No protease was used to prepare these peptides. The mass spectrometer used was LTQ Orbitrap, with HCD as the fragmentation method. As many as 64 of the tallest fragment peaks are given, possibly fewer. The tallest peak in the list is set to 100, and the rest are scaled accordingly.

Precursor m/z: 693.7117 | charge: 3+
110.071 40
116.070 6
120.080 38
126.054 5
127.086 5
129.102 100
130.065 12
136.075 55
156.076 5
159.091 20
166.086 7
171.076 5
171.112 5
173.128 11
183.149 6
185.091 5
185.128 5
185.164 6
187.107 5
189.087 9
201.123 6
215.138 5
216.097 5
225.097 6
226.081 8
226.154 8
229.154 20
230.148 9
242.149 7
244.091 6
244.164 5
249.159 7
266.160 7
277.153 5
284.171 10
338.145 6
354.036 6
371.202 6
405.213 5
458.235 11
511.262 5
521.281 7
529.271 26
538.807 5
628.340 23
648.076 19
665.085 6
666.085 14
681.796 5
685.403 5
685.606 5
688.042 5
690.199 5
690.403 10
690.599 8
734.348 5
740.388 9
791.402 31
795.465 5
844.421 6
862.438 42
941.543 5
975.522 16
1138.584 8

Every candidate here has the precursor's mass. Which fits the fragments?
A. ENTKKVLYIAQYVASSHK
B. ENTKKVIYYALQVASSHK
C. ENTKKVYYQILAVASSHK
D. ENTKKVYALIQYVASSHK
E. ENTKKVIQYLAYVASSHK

Candidate E: ENTKKVIQYLAYVASSHK. Number of matched b and y ions: 7 for A, 6 for B, 6 for C, 7 for D and 11 for E.

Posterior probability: 0.99
Fragment assignments: 110.071 (H immonium) | 129.102 (y1-H2O) | 136.075 (Y immonium) | 171.112 (int. VA) | 185.128 (int. LA) | 216.097 (a2) | 225.097 (int. SH) | 226.081 (b2-H2O) | 230.148 (int. TK) | 242.149 (int. IQ) | 244.091 (b2) | 249.159 (int. YL-CO) | 266.160 (y2-H2O) | 277.153 (int. YL) | 284.171 (y2) | 371.202 (y3) | 405.213 (int. IQY) | 458.235 (y4) | 511.262 (y5-H2O) | 529.271 (y5) | 628.340 (y6) | 688.042 (precursor-NH3+++) | 791.402 (y7) | 795.465 (b7-H2O) | 844.421 (y8-H2O) | 862.438 (y8) | 941.543 (b8) | 975.522 (y9) | 1138.584 (y10)